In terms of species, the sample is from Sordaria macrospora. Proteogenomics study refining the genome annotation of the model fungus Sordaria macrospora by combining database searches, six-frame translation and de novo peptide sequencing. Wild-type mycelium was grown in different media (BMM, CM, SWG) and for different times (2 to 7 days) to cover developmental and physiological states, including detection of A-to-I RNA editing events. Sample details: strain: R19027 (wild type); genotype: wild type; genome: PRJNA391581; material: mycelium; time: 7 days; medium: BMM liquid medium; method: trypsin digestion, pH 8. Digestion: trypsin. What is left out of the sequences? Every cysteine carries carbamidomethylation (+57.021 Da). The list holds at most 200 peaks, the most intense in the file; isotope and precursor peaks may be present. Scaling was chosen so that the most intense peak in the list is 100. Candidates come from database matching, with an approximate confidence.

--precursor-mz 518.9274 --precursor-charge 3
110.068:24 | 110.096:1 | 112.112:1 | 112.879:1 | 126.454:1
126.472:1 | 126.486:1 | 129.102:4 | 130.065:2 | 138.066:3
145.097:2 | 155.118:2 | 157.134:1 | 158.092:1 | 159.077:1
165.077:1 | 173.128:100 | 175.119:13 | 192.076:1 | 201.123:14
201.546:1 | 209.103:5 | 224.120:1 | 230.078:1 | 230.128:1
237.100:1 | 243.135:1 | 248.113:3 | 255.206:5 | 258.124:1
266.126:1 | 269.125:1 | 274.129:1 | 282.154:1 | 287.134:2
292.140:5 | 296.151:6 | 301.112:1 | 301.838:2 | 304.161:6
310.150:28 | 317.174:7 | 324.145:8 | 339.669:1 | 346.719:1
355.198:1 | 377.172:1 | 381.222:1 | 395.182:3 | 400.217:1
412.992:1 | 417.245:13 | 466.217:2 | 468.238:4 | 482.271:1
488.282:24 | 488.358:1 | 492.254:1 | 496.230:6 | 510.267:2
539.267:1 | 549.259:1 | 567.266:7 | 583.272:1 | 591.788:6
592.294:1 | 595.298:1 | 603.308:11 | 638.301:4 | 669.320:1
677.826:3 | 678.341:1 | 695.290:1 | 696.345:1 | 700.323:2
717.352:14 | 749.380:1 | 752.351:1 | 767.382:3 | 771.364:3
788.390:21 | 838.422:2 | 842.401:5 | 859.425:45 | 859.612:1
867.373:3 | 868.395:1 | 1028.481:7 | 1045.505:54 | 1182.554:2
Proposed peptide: TVTAHWAANDAIER
Match probability: 99%
PTMs: none; Elemental formula: C67H103N21O22; Theoretical neutral mass: 1553.7587 Da; Backbone bonds with an ion: 11 of 13; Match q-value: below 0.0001; Organism: Sordaria macrospora; Residues the ladder does not order: T1-V2, T3-A4
Peak assignments:
158.092: y1-17
173.128: a2
175.119: y1
201.123: b2
209.103: int AH
230.078: int ND
230.128: int WA-28
243.135: int IE
258.124: int WA
287.134: y2-17
292.140: int TAH-18
296.151: int HW-28
301.112: int AND
304.161: y2
310.150: int TAH
324.145: int HW
339.669: b6-18(2+)
355.198: b4-18
395.182: int AHW
400.217: y3-17
417.245: y3
466.217: int AHWA
482.271: a5
488.282: y4
492.254: b5-18
496.230: int TAHW
510.267: b5
583.272: y10-17(2+)
591.788: y10(2+)
592.294: y10(2+) iso1
603.308: y5
669.320: y12-17(2+)
677.826: y12(2+)
678.341: b6-18
696.345: b6
700.323: y6-17
717.352: y6
767.382: b7
771.364: y7-17
788.390: y7
838.422: b8
842.401: y8-17
859.425: y8
1028.481: y9-17
1045.505: y9
1182.554: y10